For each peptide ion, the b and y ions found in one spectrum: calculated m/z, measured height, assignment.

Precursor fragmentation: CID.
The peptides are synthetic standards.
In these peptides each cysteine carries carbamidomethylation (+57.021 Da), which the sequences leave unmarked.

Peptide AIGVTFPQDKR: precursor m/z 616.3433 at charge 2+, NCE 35
891.47:1000 y(7),
643.35:885 y(5),
524.28:874 y(9)²⁺,
303.21:691 y(2),
790.42:496 y(6),
929.47:358 b(9),
1047.56:259 y(9),
589.33:201 b(6),
242.15:126 b(3),
341.22:122 b(4),
580.82:115 y(10)²⁺,
446.24:115 y(7)²⁺,
495.77:103 y(8)²⁺,
442.27:55 b(5),
395.71:51 y(6)²⁺,
322.18:51 y(5)²⁺,
185.13:40 b(2),
990.54:29 y(8),
175.12:27 y(1),
546.30:24 y(4),
418.24:20 y(3),
1057.57:19 b(10),
814.45:7 b(8),
686.39:6 b(7),
529.29:4 b(10)²⁺,
1160.64:1 y(10)

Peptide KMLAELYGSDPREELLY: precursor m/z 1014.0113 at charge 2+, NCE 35
919.49:1000 y(7),
1108.53:678 b(10),
923.47:266 b(16)²⁺,
849.45:103 b(7),
1178.57:100 y(10),
1341.63:89 y(11),
866.93:67 b(15)²⁺,
686.39:54 b(6),
1454.72:35 y(12),
1490.73:35 b(13),
906.48:34 b(8),
993.51:33 b(9),
810.39:30 b(14)²⁺,
573.31:20 b(5),
1583.76:19 y(13),
1121.55:18 y(9),
727.86:13 y(12)²⁺,
1034.52:12 y(8),
884.44:12 y(15)²⁺,
1654.80:11 y(14),
1898.92:10 y(16),
408.25:10 y(3),
1767.88:9 y(15),
1361.69:9 b(12),
373.23:9 b(3),
444.26:7 b(4),
1619.77:6 b(14),
537.29:5 y(4),
822.44:5 y(6),
681.35:5 b(12)²⁺,
671.32:4 y(11)²⁺,
603.30:3 b(11)²⁺,
497.26:2 b(9)²⁺,
1732.86:2 b(15),
666.33:1 y(5),
1205.59:1 b(11),
1845.94:1 b(16),
295.17:1 y(2),
561.28:1 y(9)²⁺

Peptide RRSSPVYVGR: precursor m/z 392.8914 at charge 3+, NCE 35
510.78:1000 y(9)²⁺,
494.27:664 y(4),
501.78:368 b(9)²⁺,
175.12:357 y(1),
331.21:316 y(3),
432.73:305 y(8)²⁺,
473.27:206 b(8)²⁺,
244.14:178 b(4)²⁺,
423.73:168 b(7)²⁺,
342.20:146 b(6)²⁺,
690.39:136 y(6),
232.14:128 y(2),
345.70:110 y(6)²⁺,
200.62:105 b(3)²⁺,
157.11:102 b(2)²⁺,
292.67:95 b(5)²⁺,
487.27:93 b(4),
593.34:69 y(5),
313.21:63 b(2),
247.64:60 y(4)²⁺,
584.33:57 b(5),
400.24:48 b(3),
777.43:39 y(7),
864.46:18 y(8),
297.17:18 y(5)²⁺,
166.11:15 y(3)²⁺,
389.22:14 y(7)²⁺,
683.39:13 b(6),
846.46:7 b(7)

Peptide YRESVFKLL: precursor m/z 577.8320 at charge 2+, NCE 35
512.28:1000 b(8)²⁺,
910.48:279 b(7),
782.38:266 b(6),
635.31:108 b(5),
245.19:66 y(2),
455.74:34 b(7)²⁺,
373.28:31 y(3),
520.35:24 y(4),
318.16:18 b(5)²⁺,
449.21:14 b(3),
320.17:10 b(2),
536.25:9 b(4),
835.49:6 y(7),
706.45:6 y(6),
619.42:3 y(5),
1023.56:3 b(8),
496.30:2 y(8)²⁺,
391.70:1 b(6)²⁺,
418.25:1 y(7)²⁺,
991.59:1 y(8),
353.73:1 y(6)²⁺,
310.21:1 y(5)²⁺

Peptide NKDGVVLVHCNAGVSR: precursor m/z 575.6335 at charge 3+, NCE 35
741.88:1000 y(14)²⁺,
684.36:435 y(13)²⁺,
450.71:219 y(8)²⁺,
763.35:157 y(7),
606.32:137 y(11)²⁺,
900.41:120 y(8),
556.79:113 y(10)²⁺,
500.24:79 y(9)²⁺,
603.32:59 y(6),
655.85:50 y(12)²⁺,
825.48:49 b(8),
514.26:47 b(5),
358.17:47 b(3),
243.15:44 b(2),
481.77:39 b(9)²⁺,
726.41:36 b(7),
418.24:32 y(4),
613.33:31 b(6),
999.48:30 y(9),
732.37:29 b(14)²⁺,
489.28:26 y(5),
654.33:22 b(12)²⁺,
561.79:17 b(10)²⁺,
805.93:16 y(15)²⁺,
1112.56:16 y(10),
618.81:14 b(11)²⁺,
262.15:13 y(2),
382.18:12 y(7)²⁺,
775.89:10 b(15)²⁺,
208.10:8 b(4)²⁺,
361.22:6 y(3),
175.12:6 y(1),
415.19:5 b(4),
413.25:5 b(8)²⁺,
245.14:5 y(5)²⁺,
962.54:4 b(9),
682.84:4 b(13)²⁺,
307.17:3 b(6)²⁺,
181.11:3 y(3)²⁺,
1211.63:2 y(11),
1122.57:1 b(10),
1307.65:1 b(12),
302.16:1 y(6)²⁺,
1236.62:1 b(11),
1482.75:1 y(14)

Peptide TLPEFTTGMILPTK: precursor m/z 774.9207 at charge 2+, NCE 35
667.85:1000 y(12)²⁺,
458.30:79 y(4),
345.21:73 y(3),
1091.54:63 b(10),
1334.70:59 y(12),
1204.63:58 b(11),
759.44:30 y(7),
961.54:26 y(9),
1108.61:23 y(10),
702.42:23 y(6),
860.49:20 y(8),
571.38:18 y(5),
588.30:16 b(5),
847.42:14 b(8),
689.35:13 b(6),
724.40:12 y(13)²⁺,
978.46:9 b(9),
441.23:7 b(4),
1402.73:6 b(13),
790.40:5 b(7),
1237.65:5 y(11),
554.81:4 y(10)²⁺,
619.33:3 y(11)²⁺,
248.16:3 y(2),
312.19:2 b(3),
1301.68:1 b(12)

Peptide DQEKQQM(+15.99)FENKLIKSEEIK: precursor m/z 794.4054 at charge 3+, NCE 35
1061.51:1000 b(17)²⁺,
846.49:381 y(7),
959.58:312 y(8),
1005.04:299 y(16)²⁺,
733.41:290 y(6),
1069.56:276 y(17)²⁺,
932.47:241 b(15)²⁺,
1118.05:221 b(18)²⁺,
824.90:197 b(13)²⁺,
768.36:189 b(12)²⁺,
605.31:185 y(5),
739.42:175 y(12)²⁺,
601.36:170 y(10)²⁺,
996.99:164 b(16)²⁺,
260.20:154 y(2),
757.35:154 b(6),
812.93:102 y(13)²⁺,
629.29:88 b(5),
1051.45:80 b(8),
373.14:75 b(3),
1180.49:72 b(9),
904.38:72 b(7),
389.24:65 y(3),
1201.72:57 y(10),
518.28:56 y(4),
888.95:56 b(14)²⁺,
1294.54:49 b(10),
1087.67:49 y(9),
711.82:47 b(11)²⁺,
244.09:46 b(2),
544.34:44 y(9)²⁺,
501.23:37 b(4),
480.29:30 y(8)²⁺,
1422.63:28 b(11),
526.23:26 b(8)²⁺,
452.70:18 b(7)²⁺,
379.18:17 b(6)²⁺,
1648.80:15 b(13),
367.21:15 y(6)²⁺,
1133.59:9 y(18)²⁺,
1535.72:6 b(12),
315.15:5 b(5)²⁺,
303.16:4 y(5)²⁺,
1752.92:4 y(14),
251.12:3 b(4)²⁺,
1330.76:2 y(11),
1624.86:2 y(13),
1477.83:1 y(12)

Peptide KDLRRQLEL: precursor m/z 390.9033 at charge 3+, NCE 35
521.80:1000 y(8)²⁺,
464.29:511 y(7)²⁺,
407.75:36 y(6)²⁺,
132.10:34 y(1),
399.24:17 b(6)²⁺,
244.13:15 b(2),
455.78:13 b(7)²⁺,
335.21:8 b(5)²⁺,
261.14:5 y(2),
374.23:5 y(3),
658.39:2 y(5),
357.21:1 b(3),
257.16:1 b(4)²⁺,
797.47:1 b(6),
669.42:1 b(5),
910.56:1 b(7),
179.11:1 b(3)²⁺,
814.49:1 y(6)

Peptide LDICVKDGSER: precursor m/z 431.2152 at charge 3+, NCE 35
589.78:1000 y(10)²⁺,
475.72:461 y(8)²⁺,
229.12:268 b(2),
395.71:102 y(7)²⁺,
563.24:94 y(5),
346.17:53 y(6)²⁺,
448.22:47 y(4),
601.30:32 b(5),
365.20:27 b(6)²⁺,
422.72:26 b(7)²⁺,
342.20:24 b(3),
391.19:17 y(3),
691.34:14 y(6),
790.41:14 y(7),
502.23:14 b(4),
175.12:13 y(1),
559.26:9 b(10)²⁺,
282.12:8 y(5)²⁺,
304.16:7 y(2),
224.61:3 y(4)²⁺,
494.74:3 b(9)²⁺,
729.40:2 b(6),
196.10:1 y(3)²⁺,
844.42:1 b(7),
950.44:1 y(8),
901.44:1 b(8),
152.58:1 y(2)²⁺,
988.48:1 b(9)

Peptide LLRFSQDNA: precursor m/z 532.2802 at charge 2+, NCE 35
487.76:1000 b(8)²⁺,
745.44:242 b(6),
383.28:196 b(3),
860.46:151 b(7),
837.38:127 y(7),
681.28:126 y(6),
319.12:114 y(3),
617.38:85 b(5),
447.18:83 y(4),
227.18:43 b(2),
204.10:39 y(2),
373.22:12 b(6)²⁺,
974.51:9 b(8),
419.20:6 y(7)²⁺,
265.68:3 b(4)²⁺,
950.47:1 y(8)